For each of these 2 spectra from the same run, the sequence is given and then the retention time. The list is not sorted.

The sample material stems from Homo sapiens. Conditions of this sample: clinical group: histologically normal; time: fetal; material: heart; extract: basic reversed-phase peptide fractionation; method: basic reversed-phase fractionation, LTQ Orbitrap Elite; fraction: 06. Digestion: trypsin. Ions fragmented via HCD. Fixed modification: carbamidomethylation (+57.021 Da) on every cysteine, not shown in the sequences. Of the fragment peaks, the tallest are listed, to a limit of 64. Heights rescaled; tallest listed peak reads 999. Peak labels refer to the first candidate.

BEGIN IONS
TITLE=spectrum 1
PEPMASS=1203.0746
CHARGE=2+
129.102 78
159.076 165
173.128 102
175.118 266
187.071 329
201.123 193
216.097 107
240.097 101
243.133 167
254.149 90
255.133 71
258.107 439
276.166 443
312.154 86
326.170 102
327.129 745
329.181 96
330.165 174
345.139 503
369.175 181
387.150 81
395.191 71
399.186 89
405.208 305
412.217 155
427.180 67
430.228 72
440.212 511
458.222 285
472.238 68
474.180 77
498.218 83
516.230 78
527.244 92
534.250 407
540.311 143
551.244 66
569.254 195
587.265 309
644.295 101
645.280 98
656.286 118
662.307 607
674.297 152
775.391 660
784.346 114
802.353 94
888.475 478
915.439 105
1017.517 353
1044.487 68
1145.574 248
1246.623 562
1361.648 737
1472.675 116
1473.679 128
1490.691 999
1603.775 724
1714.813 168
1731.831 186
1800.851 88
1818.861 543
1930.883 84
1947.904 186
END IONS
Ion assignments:
m/z 159.076: a2
m/z 173.128: internal SL-CO
m/z 175.118: y1
m/z 187.071: b2
m/z 201.123: internal SL
m/z 216.097: internal SQ
m/z 240.097: b3-H2O
m/z 243.133: internal LE
m/z 258.107: b3
m/z 276.166: y2
m/z 312.154: internal SLE-H2O
m/z 327.129: b4-H2O
m/z 329.181: internal SQL
m/z 330.165: internal SLE
m/z 345.139: b4
m/z 387.150: internal QEE
m/z 405.208: y3
m/z 430.228: a5
m/z 440.212: b5-H2O
m/z 458.222: b5
m/z 472.238: internal TQEL
m/z 474.180: internal Q[Deamidated]DTQ
m/z 534.250: y4
m/z 569.254: b6-H2O
m/z 587.265: b6
m/z 644.295: y5-H2O
m/z 645.280: y5-NH3
m/z 656.286: b7-H2O
m/z 662.307: y5
m/z 674.297: b7
m/z 775.391: y6
m/z 784.346: b8-H2O
m/z 802.353: b8
m/z 888.475: y7
m/z 915.439: b9
m/z 1017.517: y8
m/z 1044.487: b10
m/z 1145.574: y9
m/z 1246.623: y10
m/z 1361.648: y11
m/z 1472.675: y12-H2O
m/z 1473.679: y12-H2O isotope
m/z 1490.691: y12
m/z 1603.775: y13
m/z 1714.813: y14-NH3
m/z 1731.831: y14
m/z 1800.851: y15-H2O
m/z 1818.861: y15
m/z 1930.883: y16-NH3
m/z 1947.904: y16
Candidate: DAASLESQLQ[Deamidated]DTQELLQEETR (99%)
RT: 64.7 min

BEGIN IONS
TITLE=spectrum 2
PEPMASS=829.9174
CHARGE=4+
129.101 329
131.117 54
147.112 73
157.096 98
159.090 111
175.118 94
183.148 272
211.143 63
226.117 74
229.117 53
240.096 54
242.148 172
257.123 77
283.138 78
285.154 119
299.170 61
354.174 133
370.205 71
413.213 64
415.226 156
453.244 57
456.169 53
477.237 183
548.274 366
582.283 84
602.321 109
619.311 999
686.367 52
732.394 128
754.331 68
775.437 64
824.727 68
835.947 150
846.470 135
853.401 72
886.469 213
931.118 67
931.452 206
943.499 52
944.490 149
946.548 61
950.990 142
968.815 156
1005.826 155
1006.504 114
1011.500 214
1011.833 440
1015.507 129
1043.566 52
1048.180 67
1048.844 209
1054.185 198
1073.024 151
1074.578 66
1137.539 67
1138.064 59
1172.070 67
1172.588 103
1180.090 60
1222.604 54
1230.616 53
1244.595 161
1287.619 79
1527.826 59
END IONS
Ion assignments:
m/z 129.101: a1
m/z 157.096: b1
m/z 159.090: imm. W
m/z 175.118: y1
m/z 183.148: internal PI-CO
m/z 211.143: internal PI
m/z 229.117: internal VE
m/z 242.148: internal QL
m/z 257.123: internal QQ
m/z 285.154: b2
m/z 370.205: internal QQL
m/z 413.213: b3
m/z 415.226: y8++
m/z 477.237: y4
m/z 548.274: y5
m/z 619.311: y6
m/z 686.367: y12++
m/z 732.394: y7
m/z 835.947: y14++
m/z 886.469: y15++
m/z 931.118: y23+++
m/z 931.452: y23+++ isotope
m/z 944.490: b7
m/z 950.990: y16++
m/z 968.815: y24+++
m/z 1006.504: y17-H2O++
m/z 1011.500: y25+++
m/z 1011.833: y25+++ isotope
m/z 1015.507: y17++
m/z 1048.180: b26+++
m/z 1054.185: y26+++
m/z 1073.024: y18++
m/z 1137.539: y19++
m/z 1172.588: b9
m/z 1244.595: b19++
m/z 1287.619: b10
Candidate: [Carbamyl]-LQQLFRDVEDEETWIREKEPIAASTNR (99%)
RT: 72.0 min